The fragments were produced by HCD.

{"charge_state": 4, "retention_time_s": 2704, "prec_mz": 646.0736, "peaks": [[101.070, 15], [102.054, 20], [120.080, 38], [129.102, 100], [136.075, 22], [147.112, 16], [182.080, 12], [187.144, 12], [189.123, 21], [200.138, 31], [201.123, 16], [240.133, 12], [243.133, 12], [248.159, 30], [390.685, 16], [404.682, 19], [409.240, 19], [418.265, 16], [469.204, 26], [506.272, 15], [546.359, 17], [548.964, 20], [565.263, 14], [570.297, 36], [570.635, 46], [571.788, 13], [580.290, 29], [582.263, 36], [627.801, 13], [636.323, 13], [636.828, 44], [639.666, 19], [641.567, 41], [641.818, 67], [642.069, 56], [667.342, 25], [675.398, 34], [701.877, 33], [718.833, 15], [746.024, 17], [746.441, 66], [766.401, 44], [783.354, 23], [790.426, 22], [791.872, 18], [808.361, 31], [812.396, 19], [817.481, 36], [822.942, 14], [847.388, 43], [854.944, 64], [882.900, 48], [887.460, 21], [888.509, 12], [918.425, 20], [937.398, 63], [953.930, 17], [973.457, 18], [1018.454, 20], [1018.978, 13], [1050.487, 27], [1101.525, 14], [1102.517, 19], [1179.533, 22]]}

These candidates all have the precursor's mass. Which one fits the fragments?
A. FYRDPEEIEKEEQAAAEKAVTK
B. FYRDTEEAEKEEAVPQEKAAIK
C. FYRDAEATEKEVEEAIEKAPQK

It's A: FYRDPEEIEKEEQAAAEKAVTK. Ion matches (b and y): 31 for A, 4 for B and 4 for C.

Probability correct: 99%
Ion assignments: imm. Q 101.070; imm. E 102.054; imm. F 120.080; y1-H2O 129.102; imm. Y 136.075; y1 147.112; int KA 200.138; y4-NH3^2 201.123; int EI 243.133; y2 248.159; b6^2 404.682; y8^2 409.240; y4 418.265; b7^2 469.204; y5 546.359; y15^3 548.964; b13^3 565.263; b4 582.263; p-H2O^4 641.567; p-NH3^4 641.818; p-NH3^4 isotope 642.069; y18^3 667.342; y6 675.398; y13^2 701.877; b11^2 718.833; y7 746.441; y14^2 766.401; b12^2 783.354; b6 808.361; b21^3 812.396; y8 817.481; y15^2 822.942; b13^2 847.388; b14^2 882.900; y16^2 887.460; y9 888.509; b15^2 918.425; b7 937.398; b16^2 953.930; b17^2 1018.454; b8 1050.487; b9 1179.533